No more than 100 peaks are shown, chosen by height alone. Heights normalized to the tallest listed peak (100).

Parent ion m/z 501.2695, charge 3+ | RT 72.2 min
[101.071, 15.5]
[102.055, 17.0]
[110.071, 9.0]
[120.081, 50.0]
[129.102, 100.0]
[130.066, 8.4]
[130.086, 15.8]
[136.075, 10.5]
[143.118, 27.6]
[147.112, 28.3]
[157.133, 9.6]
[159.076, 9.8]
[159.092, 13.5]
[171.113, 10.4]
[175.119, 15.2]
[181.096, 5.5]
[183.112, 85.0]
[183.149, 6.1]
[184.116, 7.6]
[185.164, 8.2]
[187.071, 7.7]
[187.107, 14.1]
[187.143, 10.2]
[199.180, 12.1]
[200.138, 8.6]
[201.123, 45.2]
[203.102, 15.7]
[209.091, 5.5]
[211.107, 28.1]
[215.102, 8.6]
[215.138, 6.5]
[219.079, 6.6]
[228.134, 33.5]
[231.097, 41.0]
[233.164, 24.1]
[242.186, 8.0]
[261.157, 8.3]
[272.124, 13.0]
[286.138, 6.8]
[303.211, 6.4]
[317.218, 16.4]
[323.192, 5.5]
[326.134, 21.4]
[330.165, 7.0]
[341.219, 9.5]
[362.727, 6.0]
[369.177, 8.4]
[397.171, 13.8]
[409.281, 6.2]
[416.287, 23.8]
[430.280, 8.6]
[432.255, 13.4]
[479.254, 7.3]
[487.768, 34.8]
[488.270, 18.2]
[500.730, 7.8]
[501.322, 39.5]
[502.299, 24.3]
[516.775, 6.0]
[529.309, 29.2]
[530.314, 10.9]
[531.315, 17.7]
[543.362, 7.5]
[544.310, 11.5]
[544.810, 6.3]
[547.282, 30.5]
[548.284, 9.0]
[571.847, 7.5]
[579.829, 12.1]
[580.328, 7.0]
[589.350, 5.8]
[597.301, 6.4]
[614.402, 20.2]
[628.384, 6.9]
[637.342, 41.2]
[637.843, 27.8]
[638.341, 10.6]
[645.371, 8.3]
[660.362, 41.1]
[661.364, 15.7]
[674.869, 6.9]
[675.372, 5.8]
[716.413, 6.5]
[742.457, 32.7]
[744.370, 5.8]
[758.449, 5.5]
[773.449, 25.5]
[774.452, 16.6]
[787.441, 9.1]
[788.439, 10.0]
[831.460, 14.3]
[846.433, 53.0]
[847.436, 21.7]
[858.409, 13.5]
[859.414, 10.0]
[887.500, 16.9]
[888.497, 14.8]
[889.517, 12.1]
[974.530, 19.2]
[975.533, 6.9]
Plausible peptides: {"EVDAIKWEDVGLK": "99%"}
Calculated monoisotopic mass: 1500.7824 Da; Matched intensity: 42%; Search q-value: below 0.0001
Fragment matches:
* 129.10 = y1-H2O
* 846.43 = y7
* 201.12 = a2
* 637.34 = y11++
* 660.36 = y6
* 487.77 = y8++
* 147.11 = y1
* 211.11 = b2-H2O
* 637.84 = y11++ 13C
* 416.29 = y4
* 847.44 = y7 13C
* 326.13 = b3-H2O
* 974.53 = y8
* 488.27 = y8++ 13C
* 531.32 = y5
* 102.06 = a1
* 317.22 = y3
* 130.09 = y1-NH3
* 661.36 = y6 13C
* 397.17 = b4-H2O
* 159.09 = immonium W
* 272.12 = int DVG
* 579.83 = y10++
* 544.31 = y9++
* 638.34 = y11++ 13C2
* 242.19 = y2-H2O
* 479.25 = y8-NH3++
* 580.33 = y10++ 13C
* 975.53 = y8 13C
* 286.14 = int VDA
* 544.81 = y9++ 13C
Likely interfering peptide: INLLDVASR, 2+, precursor 500.79. Ions: y1 175.12, b2 228.13, b3 341.22, y4 432.26, y5 547.28, y7 773.45

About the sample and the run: Proteolytic enzyme: trypsin. MS/MS on Orbitrap Exploris 480, fragmentation by HCD.